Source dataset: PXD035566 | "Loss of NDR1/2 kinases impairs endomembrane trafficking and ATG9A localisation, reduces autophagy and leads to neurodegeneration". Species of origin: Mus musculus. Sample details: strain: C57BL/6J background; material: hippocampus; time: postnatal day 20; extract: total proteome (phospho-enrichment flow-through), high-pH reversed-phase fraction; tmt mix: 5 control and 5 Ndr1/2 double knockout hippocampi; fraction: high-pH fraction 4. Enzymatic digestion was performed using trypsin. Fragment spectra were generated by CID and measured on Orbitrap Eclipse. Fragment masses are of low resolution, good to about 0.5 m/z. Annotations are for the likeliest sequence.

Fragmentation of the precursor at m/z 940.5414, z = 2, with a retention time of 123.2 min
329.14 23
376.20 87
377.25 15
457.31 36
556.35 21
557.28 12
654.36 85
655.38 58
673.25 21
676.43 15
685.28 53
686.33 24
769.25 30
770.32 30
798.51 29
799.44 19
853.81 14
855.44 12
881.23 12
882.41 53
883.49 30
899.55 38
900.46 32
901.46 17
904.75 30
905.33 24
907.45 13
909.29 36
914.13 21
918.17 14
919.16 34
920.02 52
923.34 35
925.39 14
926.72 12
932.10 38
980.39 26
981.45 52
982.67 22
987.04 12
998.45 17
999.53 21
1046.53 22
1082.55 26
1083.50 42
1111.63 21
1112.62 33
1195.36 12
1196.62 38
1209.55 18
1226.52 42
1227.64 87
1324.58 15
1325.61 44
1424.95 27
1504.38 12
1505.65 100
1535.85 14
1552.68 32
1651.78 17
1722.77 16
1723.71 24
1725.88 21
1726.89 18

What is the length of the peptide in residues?
The peptide has 12 residues.

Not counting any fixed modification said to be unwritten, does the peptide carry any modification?
Yes. Modification(s): a TMT 6/10/11-plex tag on the N-terminus and a TMT 6/10/11-plex tag on K12.

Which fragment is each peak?
  376.20 y1
  654.36 y3
  769.25 y4
  882.41 y5
  981.45 y6
  1082.55 y7
  1195.36 y8
  1324.58 y9
  329.14 b1
  457.31 b2
  556.35 b3
  685.28 b4
  798.51 b5
  899.55 b6
  998.45 b7
  1111.63 b8
  1226.52 b9
  980.39 b7-H2O
  1209.55 b9-NH3
  377.25 y1 isotope
  686.33 b4 isotope
  799.44 b5 isotope
  883.49 y5 isotope

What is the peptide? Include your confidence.
(+229.16)-VQVELTVLDYDK(+229.16)
ID confidence: 99%
Lower-ranked matches: none